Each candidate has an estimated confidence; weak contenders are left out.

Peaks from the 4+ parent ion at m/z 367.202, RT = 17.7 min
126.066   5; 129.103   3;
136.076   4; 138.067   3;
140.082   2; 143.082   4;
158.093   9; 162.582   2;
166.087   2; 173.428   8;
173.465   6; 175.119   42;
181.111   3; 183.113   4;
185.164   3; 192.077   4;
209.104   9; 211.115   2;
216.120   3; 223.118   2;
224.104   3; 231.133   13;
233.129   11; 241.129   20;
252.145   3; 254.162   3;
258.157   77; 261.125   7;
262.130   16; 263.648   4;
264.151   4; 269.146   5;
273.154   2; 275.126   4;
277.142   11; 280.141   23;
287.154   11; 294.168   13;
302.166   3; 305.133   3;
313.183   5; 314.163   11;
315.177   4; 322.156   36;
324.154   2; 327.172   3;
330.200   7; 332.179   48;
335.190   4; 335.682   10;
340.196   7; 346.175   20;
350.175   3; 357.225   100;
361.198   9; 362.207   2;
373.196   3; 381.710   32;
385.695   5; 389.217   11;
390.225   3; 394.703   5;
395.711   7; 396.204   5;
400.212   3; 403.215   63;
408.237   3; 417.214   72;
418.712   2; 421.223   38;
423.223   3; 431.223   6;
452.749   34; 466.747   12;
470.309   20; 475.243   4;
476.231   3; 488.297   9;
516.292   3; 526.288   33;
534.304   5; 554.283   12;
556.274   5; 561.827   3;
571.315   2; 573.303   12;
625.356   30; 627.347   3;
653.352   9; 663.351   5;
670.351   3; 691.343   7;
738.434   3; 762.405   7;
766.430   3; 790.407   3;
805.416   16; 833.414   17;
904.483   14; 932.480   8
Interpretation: AAHHRPYVIVM[Oxidation]R
Posterior probability: 99%
Chemical formula: C65H104N22O15S; Monoisotopic mass: 1464.7772 Da; Intensity explained: 53%; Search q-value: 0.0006; Residues the ladder does not order: none
Peaks accounted for: {"y1": 175.119, "y2": 322.156, "y3": 421.223, "y3²⁺": 211.115, "y4": 534.304, "b2": 143.082, "b3": 280.141, "b4²⁺": 209.104, "b5": 573.303, "b5²⁺": 287.154, "b6": 670.351, "b6²⁺": 335.682, "b7": 833.414, "b7²⁺": 417.214, "b8": 932.480, "b8²⁺": 466.747, "b11³⁺": 431.223, "y1-NH3": 158.093, "y2-CH4SO": 258.157, "y2-NH3": 305.133, "y3-CH4SO": 357.225, "y3-H2O": 403.215, "y4-CH4SO": 470.309, "b3-H2O": 262.130, "b5-NH3": 556.274, "b6-NH3²⁺": 327.172, "a3": 252.145, "internal-RPYV": 516.292, "internal-HRPY": 554.283, "immonium Y": 136.076}

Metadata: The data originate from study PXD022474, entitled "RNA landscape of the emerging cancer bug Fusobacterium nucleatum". Sample from Fusobacterium nucleatum subsp. nucleatum ATCC 23726. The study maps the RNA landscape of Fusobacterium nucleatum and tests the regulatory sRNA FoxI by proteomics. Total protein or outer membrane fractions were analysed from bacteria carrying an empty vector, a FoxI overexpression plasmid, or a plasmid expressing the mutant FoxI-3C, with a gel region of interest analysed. Recorded for this sample: strain: ATCC 23726. Peptides were produced with trypsin as the protease. Mass spectrometer Orbitrap Fusion, fragmentation HCD.